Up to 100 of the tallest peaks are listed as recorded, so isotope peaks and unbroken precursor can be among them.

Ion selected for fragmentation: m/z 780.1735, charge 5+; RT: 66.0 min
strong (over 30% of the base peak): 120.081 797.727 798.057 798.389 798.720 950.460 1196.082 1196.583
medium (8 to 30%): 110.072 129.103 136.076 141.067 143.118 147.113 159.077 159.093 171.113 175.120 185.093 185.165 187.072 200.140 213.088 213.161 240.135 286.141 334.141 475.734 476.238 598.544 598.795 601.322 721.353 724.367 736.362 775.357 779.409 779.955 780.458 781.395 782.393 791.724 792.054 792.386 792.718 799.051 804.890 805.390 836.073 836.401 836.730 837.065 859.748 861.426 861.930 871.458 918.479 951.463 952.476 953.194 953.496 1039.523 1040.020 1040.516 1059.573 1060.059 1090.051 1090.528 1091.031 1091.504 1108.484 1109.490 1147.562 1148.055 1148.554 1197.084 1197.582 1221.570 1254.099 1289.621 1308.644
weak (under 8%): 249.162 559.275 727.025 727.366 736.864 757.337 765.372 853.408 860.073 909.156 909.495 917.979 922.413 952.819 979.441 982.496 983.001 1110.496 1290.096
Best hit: VSAETASEFGELVADPDTNELLHYTEKPETFVSDR, confident
Theoretical neutral mass: 3895.8276 Da | Error: +0.9 ppm | Intensity explained: 73% | Residues whose order the peaks leave open: V1-A6, S7-E8, T25-K27, T30-D34
Peak assignments: 175.120 -> y1; 724.367 -> y6; 853.408 -> y7; 950.460 -> y8; 475.734 -> y8++; 1308.644 -> y11; 736.362 -> y12++; 804.890 -> y13++; 861.426 -> y14++; 917.979 -> y15++; 982.496 -> y16++; 1039.523 -> y17++; 1090.051 -> y18++; 727.025 -> y18+++; 1147.562 -> y19++; 765.372 -> y19+++; 1196.082 -> y20++; 797.727 -> y20+++; 836.073 -> y21+++; 859.748 -> y22+++; 559.275 -> b6; 775.357 -> b8; 922.413 -> b9; 979.441 -> b10; 1108.484 -> b11; 1221.570 -> b12; 240.135 -> b3-H2O; 757.337 -> b8-H2O; 141.067 -> internal SA-H2O; 143.118 -> internal VA-CO; 159.077 -> internal SA; 171.113 -> internal VA; 185.093 -> internal DP-CO; 185.165 -> internal LV-CO; 187.072 -> internal GE; 213.088 -> internal DP; 213.161 -> internal LV; 286.141 -> internal VAD; 334.141 -> internal EFG; 110.072 -> Imm-H; 120.081 -> Imm-F; 136.076 -> Imm-Y; 476.238 -> y8++ M+1; 727.366 -> y18+++ M+1; 736.864 -> y12++ M+1; 798.057 -> y20+++ M+1; 798.389 -> y20+++ M+2; 798.720 -> y20+++ M+3; 805.390 -> y13++ M+1; 836.401 -> y21+++ M+1; 836.730 -> y21+++ M+2; 837.065 -> y21+++ M+3; 861.930 -> y14++ M+1; 918.479 -> y15++ M+1; 951.463 -> y8 M+1; 983.001 -> y16++ M+1; 1040.020 -> y17++ M+1; 1040.516 -> y17++ M+2; 1109.490 -> b11 M+1; 1110.496 -> b11 M+2; 1148.055 -> y19++ M+1; 1148.554 -> y19++ M+2; 1196.583 -> y20++ M+1; 1197.084 -> y20++ M+2; 1197.582 -> y20++ M+3

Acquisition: Cleavage enzyme: trypsin. The spectra were recorded with HCD fragmentation.